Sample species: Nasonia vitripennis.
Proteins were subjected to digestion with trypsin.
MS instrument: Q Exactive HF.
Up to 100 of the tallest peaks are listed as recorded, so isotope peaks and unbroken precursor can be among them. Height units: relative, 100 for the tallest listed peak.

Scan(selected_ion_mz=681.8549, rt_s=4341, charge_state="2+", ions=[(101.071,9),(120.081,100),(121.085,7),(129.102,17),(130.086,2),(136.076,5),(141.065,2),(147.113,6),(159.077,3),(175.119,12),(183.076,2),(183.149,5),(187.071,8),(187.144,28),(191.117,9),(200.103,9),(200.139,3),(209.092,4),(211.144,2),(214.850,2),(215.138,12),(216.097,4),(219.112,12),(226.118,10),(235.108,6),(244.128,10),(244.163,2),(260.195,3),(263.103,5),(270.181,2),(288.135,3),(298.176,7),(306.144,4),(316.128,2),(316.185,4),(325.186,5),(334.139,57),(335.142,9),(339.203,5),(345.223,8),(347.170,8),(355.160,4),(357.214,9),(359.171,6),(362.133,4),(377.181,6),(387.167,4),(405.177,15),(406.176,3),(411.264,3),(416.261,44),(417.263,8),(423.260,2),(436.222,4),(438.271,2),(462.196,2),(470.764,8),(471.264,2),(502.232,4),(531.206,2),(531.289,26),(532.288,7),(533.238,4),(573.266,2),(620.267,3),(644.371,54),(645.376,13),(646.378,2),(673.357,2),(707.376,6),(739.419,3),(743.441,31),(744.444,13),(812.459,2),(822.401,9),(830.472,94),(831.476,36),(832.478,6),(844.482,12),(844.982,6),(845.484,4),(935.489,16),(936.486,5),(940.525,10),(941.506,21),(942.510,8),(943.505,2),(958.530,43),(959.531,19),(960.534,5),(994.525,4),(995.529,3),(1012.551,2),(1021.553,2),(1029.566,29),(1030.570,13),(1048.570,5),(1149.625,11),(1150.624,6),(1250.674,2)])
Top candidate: ADFAQSVIDAGIR (0.99)
From protein: Pyruvate carboxylase (100115516, A0A7M7TEM9)
Location: 125-137
Taxon: Nasonia vitripennis
Fragment assignments:
y1	175.119
y3	345.223
y4	416.261
y5	531.289
y6	644.371
y7	743.441
y8	830.472
y9	958.530
y10	1029.566
b2	187.071
b3	334.139
b4	405.177
b5	533.238
b6	620.267
y8-H2O	812.459
y9-H2O	940.525
y9-NH3	941.506
y9-H2O++	470.764
b3-H2O	316.128
b4-H2O	387.167
a2	159.077
a3	306.144
a4	377.181
int. FA-CO	191.117
int. AQ	200.103
int. QS	216.097
int. FA	219.112
int. DF-CO	235.108
int. DF	263.103
int. FAQ	347.170
int. DFAQ	462.196
Imm-Q	101.071
Imm-F	120.081
Imm-F M+1	121.085
b3 M+1	335.142
b4 M+1	406.176
y4 M+1	417.263
y9-H2O++ M+1	471.264
y5 M+1	532.288
y6 M+1	645.376
y6 M+2	646.378
y7 M+1	744.444
y8 M+1	831.476
y8 M+2	832.478
y9-NH3 M+1	942.510
y9-NH3 M+2	943.505
y9 M+1	959.531
y9 M+2	960.534
y10 M+1	1030.570
Probably mixed in: TLTIIDTGIGMTK [z=2] - y1 147.113, b2 215.138, b3 316.185, y4 436.222, y7 707.376, y8 822.401, y9 935.489, y10 1048.570